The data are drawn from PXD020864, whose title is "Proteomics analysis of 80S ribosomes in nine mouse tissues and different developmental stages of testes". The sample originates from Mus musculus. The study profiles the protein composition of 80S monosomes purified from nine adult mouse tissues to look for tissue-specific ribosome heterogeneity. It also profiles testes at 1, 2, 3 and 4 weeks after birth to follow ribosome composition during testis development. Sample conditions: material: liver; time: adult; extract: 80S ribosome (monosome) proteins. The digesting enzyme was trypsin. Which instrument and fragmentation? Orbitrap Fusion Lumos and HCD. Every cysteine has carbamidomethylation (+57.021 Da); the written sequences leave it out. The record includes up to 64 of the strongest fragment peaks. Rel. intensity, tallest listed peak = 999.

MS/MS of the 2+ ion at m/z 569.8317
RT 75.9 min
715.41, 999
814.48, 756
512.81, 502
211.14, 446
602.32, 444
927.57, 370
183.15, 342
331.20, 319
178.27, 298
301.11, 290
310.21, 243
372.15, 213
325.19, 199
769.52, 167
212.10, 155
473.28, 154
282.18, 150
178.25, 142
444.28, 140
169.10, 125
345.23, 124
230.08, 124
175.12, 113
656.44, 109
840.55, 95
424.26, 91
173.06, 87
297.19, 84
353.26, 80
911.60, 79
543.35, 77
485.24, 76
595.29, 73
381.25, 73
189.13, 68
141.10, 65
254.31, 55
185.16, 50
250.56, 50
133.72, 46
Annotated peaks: y1 +R (175.12), y3 +GL (345.23), y4 +Q (473.28), y5 +E (602.32), y6 +L (715.41), y7 +V (814.48), y8 +L (927.57), y9++ +P (512.81), b2 +(carb)-AP (212.10), b3 +L (325.19), b4 +V (424.26), a3 (297.19), int. PL-CO (183.15), int. PL (211.14), int. PLV (310.21)
Leading candidate: (carb)-APLVLEQGLR
Posterior probability: 0.85
Close rivals: another sequence or form - 0.15
PTMs: carbamylation on the N-terminus
Chemical formula: C50H87N15O15
Calculated monoisotopic mass: 1137.6506 Da
Precursor mass error: -1.5 ppm
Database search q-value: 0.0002
Organism: Mus musculus